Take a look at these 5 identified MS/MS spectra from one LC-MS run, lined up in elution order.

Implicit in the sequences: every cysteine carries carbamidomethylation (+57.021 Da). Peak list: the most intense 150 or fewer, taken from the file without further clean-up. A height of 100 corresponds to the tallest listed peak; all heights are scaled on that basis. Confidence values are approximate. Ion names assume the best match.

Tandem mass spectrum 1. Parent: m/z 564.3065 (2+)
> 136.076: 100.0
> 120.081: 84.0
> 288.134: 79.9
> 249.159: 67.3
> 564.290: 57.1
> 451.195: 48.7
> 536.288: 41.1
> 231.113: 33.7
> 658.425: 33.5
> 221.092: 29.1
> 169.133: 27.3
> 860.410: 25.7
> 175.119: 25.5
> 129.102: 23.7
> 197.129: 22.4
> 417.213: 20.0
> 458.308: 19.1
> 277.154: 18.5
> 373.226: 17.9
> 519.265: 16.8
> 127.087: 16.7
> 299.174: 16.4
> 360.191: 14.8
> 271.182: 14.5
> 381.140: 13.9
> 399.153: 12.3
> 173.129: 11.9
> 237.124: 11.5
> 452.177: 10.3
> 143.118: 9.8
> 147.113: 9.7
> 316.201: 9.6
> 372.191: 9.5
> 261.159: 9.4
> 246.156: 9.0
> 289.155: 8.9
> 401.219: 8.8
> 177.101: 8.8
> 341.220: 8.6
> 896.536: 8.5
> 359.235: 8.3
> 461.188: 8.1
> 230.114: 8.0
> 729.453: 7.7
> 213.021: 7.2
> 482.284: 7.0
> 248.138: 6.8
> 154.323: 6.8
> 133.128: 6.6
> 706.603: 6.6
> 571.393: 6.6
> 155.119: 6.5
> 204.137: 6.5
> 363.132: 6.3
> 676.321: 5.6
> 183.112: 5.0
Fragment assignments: [(175.119, "y1"), (246.156, "y2"), (381.140, "b4-H2O"), (399.153, "b4"), (452.177, "b5-H2O"), (458.308, "y4"), (571.393, "y5"), (658.425, "y6")]
Top candidate: (-17.03)-QGETASLVIAR - highly likely, 90%
PTMs: cyclisation to pyroglutamate on the N-terminus
Calculated monoisotopic mass: 1126.5982 Da
Observed mass: 1126.598 Da
Order not fixed by the main ion series: Q1-T4, V8-I9

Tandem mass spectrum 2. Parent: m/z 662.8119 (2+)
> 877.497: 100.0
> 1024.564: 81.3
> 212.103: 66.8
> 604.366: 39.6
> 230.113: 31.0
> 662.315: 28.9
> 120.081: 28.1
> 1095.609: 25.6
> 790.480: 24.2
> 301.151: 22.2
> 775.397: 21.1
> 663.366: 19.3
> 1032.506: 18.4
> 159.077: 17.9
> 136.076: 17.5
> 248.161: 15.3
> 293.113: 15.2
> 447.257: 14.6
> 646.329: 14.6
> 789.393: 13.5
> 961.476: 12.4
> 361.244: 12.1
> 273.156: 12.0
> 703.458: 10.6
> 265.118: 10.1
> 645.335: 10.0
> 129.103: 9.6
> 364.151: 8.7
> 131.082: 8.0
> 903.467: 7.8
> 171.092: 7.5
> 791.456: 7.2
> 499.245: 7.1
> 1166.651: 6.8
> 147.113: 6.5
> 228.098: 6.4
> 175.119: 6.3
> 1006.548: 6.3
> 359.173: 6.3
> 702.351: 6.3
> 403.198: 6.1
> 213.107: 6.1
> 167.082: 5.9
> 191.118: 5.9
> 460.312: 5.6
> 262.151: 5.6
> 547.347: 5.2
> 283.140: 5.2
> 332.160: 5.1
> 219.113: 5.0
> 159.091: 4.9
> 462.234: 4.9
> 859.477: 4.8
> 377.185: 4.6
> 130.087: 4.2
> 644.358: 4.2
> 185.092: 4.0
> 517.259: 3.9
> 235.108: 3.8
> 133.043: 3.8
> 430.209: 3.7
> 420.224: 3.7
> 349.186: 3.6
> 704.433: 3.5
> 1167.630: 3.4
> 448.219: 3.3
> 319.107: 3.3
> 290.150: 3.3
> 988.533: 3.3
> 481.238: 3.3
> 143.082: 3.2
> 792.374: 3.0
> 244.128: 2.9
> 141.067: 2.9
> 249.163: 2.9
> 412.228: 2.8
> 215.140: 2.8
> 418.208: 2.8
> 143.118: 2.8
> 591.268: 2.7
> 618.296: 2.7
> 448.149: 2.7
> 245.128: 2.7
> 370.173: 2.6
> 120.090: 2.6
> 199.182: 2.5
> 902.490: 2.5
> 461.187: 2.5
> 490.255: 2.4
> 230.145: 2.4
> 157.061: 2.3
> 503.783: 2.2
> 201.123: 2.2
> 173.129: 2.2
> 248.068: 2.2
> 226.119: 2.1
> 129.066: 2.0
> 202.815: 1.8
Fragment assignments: [(136.076, "immonium Y"), (159.091, "immonium W"), (175.119, "y1"), (245.128, "y2-NH3"), (262.151, "y2"), (265.118, "a2"), (293.113, "b2"), (364.151, "b3"), (462.234, "y4"), (481.238, "y8++"), (591.268, "y5"), (775.397, "y7"), (961.476, "y8"), (1032.506, "y9")]
Top candidate: YEAWLAEAESR - highly likely, 90%
PTMs: none
Calculated monoisotopic mass: 1323.6095 Da
Observed mass: 1323.609 Da
Order not fixed by the main ion series: Y1-E2, L5-A6, A8-E9
Probably mixed in: ASAAFSSVGSVITK, charge 2, m/z 662.86; its peaks: y1 147.113, b2 159.077, b3 230.113, y2 248.161, b4 301.151, y3 361.244, b5 448.219, y4 460.312, y5 547.347, y6 604.366, y9 877.497, y10 1024.564, y11 1095.609

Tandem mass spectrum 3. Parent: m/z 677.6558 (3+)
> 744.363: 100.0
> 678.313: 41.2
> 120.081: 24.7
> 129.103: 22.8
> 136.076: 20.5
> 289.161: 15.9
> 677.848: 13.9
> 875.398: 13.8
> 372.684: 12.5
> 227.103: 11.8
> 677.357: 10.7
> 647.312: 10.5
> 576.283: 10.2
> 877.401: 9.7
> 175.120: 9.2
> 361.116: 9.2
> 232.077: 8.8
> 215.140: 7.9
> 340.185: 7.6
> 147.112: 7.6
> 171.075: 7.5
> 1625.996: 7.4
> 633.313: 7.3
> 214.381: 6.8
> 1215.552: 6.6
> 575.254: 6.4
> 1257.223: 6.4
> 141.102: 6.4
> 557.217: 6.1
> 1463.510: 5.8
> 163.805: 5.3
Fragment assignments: [(175.120, "y1"), (215.140, "int(LT)"), (227.103, "int(EP)"), (289.161, "y2"), (340.185, "int(LEP)"), (361.116, "b3"), (372.684, "y7++"), (575.254, "b5"), (576.283, "y5"), (647.312, "y6"), (744.363, "y7"), (875.398, "y8")]
Top candidate: DMNLTLEPEIMPAATDNR - highly likely, 90%
PTMs: none
Calculated monoisotopic mass: 2029.9449 Da
Observed mass: 2029.946 Da
Order not fixed by the main ion series: D1-N3, L4-T5, L6-I10, A14-D16

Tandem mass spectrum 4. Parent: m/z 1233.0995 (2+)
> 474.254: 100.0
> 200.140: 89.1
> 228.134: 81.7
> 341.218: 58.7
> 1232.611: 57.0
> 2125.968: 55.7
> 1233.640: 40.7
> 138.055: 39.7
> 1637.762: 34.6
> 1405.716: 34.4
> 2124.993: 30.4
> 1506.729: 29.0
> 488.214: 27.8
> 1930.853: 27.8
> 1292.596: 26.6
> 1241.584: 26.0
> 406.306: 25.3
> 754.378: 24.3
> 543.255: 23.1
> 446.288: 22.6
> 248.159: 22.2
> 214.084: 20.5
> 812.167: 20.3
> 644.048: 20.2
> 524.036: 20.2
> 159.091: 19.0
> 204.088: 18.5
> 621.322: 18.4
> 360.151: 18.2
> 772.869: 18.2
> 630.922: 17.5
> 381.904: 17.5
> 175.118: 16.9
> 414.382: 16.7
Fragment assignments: [(200.140, "a2"), (228.134, "b2"), (248.159, "y2"), (341.218, "b3"), (474.254, "y4"), (488.214, "int(PFDQ)"), (621.322, "y5"), (1292.596, "y11"), (1506.729, "y13"), (1637.762, "y14")]
Top candidate: NLIPFDQMTIEDLNEAFPETK - highly likely, 90%
PTMs: none
Calculated monoisotopic mass: 2464.1832 Da
Observed mass: 2464.184 Da
Order not fixed by the main ion series: N1-L2, P4-Q7, T9-I10, E11-A16, P18-E19, T20-K21

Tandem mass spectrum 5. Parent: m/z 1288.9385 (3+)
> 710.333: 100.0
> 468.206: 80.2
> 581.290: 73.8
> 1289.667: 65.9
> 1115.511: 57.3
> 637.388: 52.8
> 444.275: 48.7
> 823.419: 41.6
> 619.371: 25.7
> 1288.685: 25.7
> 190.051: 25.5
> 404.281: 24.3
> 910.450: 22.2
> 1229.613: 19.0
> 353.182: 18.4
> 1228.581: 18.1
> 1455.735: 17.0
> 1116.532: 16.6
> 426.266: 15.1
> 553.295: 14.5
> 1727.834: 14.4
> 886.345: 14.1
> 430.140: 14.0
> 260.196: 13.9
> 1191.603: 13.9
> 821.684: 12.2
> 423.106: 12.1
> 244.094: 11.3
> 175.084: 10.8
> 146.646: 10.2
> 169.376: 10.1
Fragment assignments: [(244.094, "int(QD)"), (260.196, "y2"), (353.182, "b3"), (430.140, "int(DPCG)"), (468.206, "b4"), (553.295, "a5"), (581.290, "b5"), (710.333, "b6"), (823.419, "b7"), (910.450, "b8"), (1115.511, "y9"), (1455.735, "y13")]
Top candidate: (-17.03)-QIQDLELSSVEVDPCGDAQAAAEGAVLGLYEYDDLK - highly likely, 90%
PTMs: cyclisation to pyroglutamate on the N-terminus
Calculated monoisotopic mass: 3863.7935 Da
Observed mass: 3863.794 Da
Order not fixed by the main ion series: Q1-Q3, S9-E23, G24-L27, G28-D34, L35-K36

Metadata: Sampled organism(s): Homo sapiens. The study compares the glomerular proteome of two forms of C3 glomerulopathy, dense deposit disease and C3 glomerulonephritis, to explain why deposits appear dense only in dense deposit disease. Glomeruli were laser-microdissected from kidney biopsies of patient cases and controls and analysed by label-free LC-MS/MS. Sample details: material: laser-microdissected glomeruli (FFPE kidney biopsy). For digestion, trypsin was used.